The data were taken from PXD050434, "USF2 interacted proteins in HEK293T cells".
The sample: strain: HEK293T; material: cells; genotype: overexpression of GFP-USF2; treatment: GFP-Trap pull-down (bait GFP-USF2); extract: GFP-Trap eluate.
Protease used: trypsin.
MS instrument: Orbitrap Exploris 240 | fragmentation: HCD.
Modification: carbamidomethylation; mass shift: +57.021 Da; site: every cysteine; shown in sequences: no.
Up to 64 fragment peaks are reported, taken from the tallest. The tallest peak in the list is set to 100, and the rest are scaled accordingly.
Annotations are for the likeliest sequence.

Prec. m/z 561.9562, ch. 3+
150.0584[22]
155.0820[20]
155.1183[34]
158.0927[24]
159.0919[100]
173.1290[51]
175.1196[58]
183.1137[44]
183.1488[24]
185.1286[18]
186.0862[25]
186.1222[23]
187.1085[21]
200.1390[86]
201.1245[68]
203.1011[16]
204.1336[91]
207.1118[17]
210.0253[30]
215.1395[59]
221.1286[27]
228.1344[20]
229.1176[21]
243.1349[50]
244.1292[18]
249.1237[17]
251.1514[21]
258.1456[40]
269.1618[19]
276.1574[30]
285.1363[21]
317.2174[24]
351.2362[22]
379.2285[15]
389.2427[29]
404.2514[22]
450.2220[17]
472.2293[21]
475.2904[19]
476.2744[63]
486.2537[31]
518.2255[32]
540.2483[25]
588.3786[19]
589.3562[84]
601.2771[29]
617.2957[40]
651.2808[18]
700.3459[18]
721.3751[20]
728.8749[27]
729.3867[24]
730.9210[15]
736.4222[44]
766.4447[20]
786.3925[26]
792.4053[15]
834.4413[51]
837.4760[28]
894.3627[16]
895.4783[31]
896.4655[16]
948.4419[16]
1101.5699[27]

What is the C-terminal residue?
It is lysine (K).

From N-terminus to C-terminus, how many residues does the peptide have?
The peptide has 14 residues.

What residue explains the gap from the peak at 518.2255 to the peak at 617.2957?
The spacing comes out at 99.0702. That corresponds to valine (V), residue mass 99.0684.

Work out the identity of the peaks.
276.1574 (y2), 389.2427 (y3), 476.2744 (y4), 589.3562 (y5), 736.4222 (y6), 837.4760 (y7), 518.2255 (b4), 617.2957 (b5), 948.4419 (b8), 258.1456 (y2-H2O), 186.1222 (y3-H2O 2+), 700.3459 (b6-H2O)

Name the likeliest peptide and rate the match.
KMEEVTETFLSLEK
Estimated confidence: confident, 99%